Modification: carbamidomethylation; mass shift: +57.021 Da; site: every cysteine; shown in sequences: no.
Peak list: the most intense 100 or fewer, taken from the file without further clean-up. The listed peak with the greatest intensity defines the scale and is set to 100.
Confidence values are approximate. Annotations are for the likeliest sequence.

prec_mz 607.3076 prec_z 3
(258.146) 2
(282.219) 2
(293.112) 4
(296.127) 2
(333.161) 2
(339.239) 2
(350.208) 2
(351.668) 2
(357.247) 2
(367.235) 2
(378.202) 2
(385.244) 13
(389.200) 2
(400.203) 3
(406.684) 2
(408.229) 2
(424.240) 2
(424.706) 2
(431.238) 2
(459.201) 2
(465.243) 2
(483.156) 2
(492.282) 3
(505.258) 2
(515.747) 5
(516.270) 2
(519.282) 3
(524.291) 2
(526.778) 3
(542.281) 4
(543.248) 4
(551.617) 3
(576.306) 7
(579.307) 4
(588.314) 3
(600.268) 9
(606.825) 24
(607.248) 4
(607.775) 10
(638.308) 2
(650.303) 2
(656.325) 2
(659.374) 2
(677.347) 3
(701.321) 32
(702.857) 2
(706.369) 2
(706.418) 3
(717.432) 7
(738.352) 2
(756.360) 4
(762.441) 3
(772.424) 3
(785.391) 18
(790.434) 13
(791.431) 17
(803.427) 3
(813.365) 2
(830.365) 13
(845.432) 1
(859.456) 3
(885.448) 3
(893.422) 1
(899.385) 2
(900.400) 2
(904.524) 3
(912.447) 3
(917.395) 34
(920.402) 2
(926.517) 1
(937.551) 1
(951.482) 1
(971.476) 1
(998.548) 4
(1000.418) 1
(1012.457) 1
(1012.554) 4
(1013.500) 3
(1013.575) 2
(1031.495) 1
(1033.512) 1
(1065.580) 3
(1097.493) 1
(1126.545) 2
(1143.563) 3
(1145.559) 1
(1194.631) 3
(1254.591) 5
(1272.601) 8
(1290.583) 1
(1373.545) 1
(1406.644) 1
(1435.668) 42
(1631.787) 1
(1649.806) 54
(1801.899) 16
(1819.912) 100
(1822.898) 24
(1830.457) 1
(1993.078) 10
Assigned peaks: internal YE at 293.11 | internal K(hib)Y-CO at 350.21 | a3 at 357.25 | b3-H2O at 367.24 | internal K(hib)Y at 378.20 | b3 at 385.24 | y8-H2O++ at 406.68 | y9++ at 459.20 | y10++ at 515.75 | internal YELI at 519.28 | y5 at 543.25 | y6 at 600.27 | b5 at 677.35 | y7 at 701.32 | a6 at 762.44 | b6-H2O at 772.42 | b6 at 790.43 | y8 at 830.37 | y9-H2O at 899.39 | y9 at 917.40 | y10-H2O at 1012.46 | y11-NH3 at 1126.55 | y11 at 1143.56 | y12-H2O at 1254.59 | y12 at 1272.60 | y13 at 1435.67 | y14-H2O at 1631.79 | y14 at 1649.81 | precursor at 1819.91
Sequence: GLK(hib)YELISETGGSHDK
Confidence in the match: 90%
Chemical formula: C79H126N20O29
Calculated mass: 1818.9000 Da
Precursor mass error: +0.6 ppm
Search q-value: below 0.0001
Precursor neutral mass: 1818.901 Da
Residues the ladder does not order: G1-L2, G12-K16

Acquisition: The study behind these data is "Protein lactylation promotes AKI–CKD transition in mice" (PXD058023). The sample originates from Mus musculus. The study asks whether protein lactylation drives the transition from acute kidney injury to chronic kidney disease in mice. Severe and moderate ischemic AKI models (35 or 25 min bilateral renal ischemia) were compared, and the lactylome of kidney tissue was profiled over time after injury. Proteins were cut into peptides with trypsin. Data acquired on timsTOF Pro. Where isotope peaks gave a fragment's charge, it was converted to its singly charged m/z.